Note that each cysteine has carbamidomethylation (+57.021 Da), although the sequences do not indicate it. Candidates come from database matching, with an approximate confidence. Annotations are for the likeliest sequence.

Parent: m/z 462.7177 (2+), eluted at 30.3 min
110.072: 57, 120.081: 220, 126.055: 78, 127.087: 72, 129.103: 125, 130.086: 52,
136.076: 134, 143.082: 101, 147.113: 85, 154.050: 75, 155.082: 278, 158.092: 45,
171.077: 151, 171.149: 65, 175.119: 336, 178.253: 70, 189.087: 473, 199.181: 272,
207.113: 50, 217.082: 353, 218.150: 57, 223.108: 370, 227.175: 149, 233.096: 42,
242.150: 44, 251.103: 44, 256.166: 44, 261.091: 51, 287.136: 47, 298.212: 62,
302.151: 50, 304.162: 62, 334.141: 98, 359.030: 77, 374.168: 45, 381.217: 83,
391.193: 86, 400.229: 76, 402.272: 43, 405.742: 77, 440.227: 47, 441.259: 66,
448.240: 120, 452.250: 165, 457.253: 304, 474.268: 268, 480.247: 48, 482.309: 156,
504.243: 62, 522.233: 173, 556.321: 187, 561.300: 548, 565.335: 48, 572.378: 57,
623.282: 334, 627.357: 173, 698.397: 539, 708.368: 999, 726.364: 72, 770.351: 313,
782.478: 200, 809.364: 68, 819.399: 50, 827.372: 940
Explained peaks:
y1 +R 175.119
y2 +E 304.162
y3 +S 391.193
y4 +M 522.233
y5 +T 623.282
y6 +F 770.351
y7 +G 827.372
b2 +PG 155.082
b3 +F 302.151
y1-NH3 158.092
y2-NH3 287.136
y3-NH3 374.168
y7-H2O 809.364
a2 127.087
F immonium 120.081
Best match: PGFTMSER
ID confidence: confident
Mods: none | Formula: C39H61N11O13S | Cleavages seen: 7 of 7 | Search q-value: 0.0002 | Residues the ladder does not order: none

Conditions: Sample origin: Moorella thermoacetica ATCC 39073. Sample conditions: strain: ATCC 39073. Proteins were subjected to digestion with trypsin. MS2 spectra: HCD, acquired on Orbitrap Fusion Lumos.